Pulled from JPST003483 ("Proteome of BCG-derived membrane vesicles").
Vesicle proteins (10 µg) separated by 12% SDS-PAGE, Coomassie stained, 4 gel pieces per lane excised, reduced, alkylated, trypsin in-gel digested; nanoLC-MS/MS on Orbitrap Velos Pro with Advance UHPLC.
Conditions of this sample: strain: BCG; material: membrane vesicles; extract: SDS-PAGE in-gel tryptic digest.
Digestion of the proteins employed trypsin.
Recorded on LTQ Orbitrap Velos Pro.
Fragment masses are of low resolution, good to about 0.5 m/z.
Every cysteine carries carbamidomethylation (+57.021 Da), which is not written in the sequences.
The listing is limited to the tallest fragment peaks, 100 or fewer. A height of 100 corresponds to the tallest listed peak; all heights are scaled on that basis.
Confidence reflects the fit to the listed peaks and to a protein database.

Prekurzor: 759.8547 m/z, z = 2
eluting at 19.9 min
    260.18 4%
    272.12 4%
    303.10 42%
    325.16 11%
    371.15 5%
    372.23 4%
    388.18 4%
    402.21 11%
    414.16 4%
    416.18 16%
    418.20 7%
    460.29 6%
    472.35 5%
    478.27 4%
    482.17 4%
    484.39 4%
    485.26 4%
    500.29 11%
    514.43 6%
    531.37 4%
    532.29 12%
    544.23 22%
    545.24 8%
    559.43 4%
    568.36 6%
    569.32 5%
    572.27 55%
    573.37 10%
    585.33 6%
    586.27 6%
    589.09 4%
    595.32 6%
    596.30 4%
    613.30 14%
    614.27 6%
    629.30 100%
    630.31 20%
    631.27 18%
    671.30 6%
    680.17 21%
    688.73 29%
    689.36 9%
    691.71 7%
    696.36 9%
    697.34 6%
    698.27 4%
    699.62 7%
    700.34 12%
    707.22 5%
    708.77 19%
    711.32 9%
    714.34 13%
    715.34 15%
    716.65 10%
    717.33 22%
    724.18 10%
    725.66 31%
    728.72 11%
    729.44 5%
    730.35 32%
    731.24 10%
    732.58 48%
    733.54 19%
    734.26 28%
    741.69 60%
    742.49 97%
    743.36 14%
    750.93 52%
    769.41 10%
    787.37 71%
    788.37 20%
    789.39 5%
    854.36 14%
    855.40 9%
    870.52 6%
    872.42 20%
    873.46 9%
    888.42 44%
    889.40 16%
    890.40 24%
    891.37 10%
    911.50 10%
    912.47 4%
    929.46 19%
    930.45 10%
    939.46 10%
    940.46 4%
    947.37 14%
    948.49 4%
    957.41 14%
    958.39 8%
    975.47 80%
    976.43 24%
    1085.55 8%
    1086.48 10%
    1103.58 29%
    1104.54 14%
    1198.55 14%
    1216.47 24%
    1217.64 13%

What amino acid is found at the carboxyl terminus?
R, that is, arginine.

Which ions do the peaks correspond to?
y3 +DQR 418.20 | y5 +PG 572.27 | y6 +G 629.30 | y7 +T 730.35 | y8 +G 787.37 | y9 +T 888.42 | y10 +S 975.47 | y11 +Q 1103.58 | b4 416.18 | b5 +Q 544.23 | b6 +S 631.27 | b8 +TG 789.39 | b9 +T 890.40 | b10 +G 947.37 | y10-H2O 957.41 | y11-NH3 1086.48 | b6-H2O 613.30 | b7-H2O 714.34 | b7-NH3 715.34 | b9-H2O 872.42 | b10-H2O 929.46 | a4 388.18 | b3 or y2 303.10 | b13-H2O or y12-H2O 1198.55 | b13 or y12 1216.47 | p-H2O²⁺ 750.93 | b5 M+1 545.24 | y5 M+1 573.37 | y6 M+1 630.31 | y7 M+1 731.24 | y8 M+1 788.37 | b9-H2O M+1 873.46 | y9 M+1 889.40 | b9 M+1 891.37 | b10-H2O M+1 930.45 | b10 M+1 948.49 | y10 M+1 976.43 | y11 M+1 1104.54

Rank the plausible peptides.
1. AACLQSTGTGPGDQR (0.99)

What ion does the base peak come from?
m/z 629.30: y6, the last 6 residues (GPGDQR), charge 1+.

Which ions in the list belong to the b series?
b4, b5, b6, b8, b9 and b10.

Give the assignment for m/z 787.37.
Assignment for m/z 787.37: y8, i.e. the last 8 residues (GTGPGDQR), charge 1+.

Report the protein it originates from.
Transmembrane protein (ERS007741_01433, A0A655IPR6), residues 81 to 95 (shared; other genes: 4).